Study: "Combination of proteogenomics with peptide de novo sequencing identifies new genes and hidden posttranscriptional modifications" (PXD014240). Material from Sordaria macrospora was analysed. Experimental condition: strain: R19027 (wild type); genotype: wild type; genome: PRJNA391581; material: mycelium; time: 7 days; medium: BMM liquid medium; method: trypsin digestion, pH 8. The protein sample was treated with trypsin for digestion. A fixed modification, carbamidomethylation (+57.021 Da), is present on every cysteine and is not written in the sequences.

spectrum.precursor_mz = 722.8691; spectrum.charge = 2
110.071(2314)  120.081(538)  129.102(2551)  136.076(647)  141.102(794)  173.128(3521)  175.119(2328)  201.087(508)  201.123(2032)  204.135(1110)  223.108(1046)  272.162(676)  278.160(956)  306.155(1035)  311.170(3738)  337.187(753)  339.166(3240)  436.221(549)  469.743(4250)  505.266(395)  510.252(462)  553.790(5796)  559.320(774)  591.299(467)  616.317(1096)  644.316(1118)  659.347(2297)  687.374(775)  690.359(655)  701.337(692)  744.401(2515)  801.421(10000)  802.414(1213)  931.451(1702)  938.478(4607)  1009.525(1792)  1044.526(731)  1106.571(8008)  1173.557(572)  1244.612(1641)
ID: (-17.03)-QAGVPAHGGGGIGLDR (good, 90%)
Elemental formula: C61H97N21O20
Monoisotopic mass: 1443.7219 Da
Precursor error: +1.2 ppm
Matched intensity: 68%
Bonds covered: 7 of 15
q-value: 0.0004
Source protein: Aspartate--tRNA ligase, cytoplasmic (SMACR_00193, A0A8S9A0Y6)
Position in protein: 547-562
Protein's organism: Sordaria macrospora
Neutral mass: 1443.724 Da
Fragment annotation:
mz,ion
110.071,imm H
175.119,y1
306.155,int. PAH
311.170,a4
339.166,b4
436.221,b5
469.743,y10++
505.266,y11++
553.790,y12++
616.317,a7
644.316,b7
687.374,y7
701.337,b8
744.401,y8
801.421,y9
938.478,y10
1009.525,y11
1106.571,y12
Likely also present: TVAELENEANAVGK (2+, m/z 722.87): b2 201.123, y2 204.135, b3 272.162, y6 559.320, y9 931.451, y10 1044.526, y12 1244.612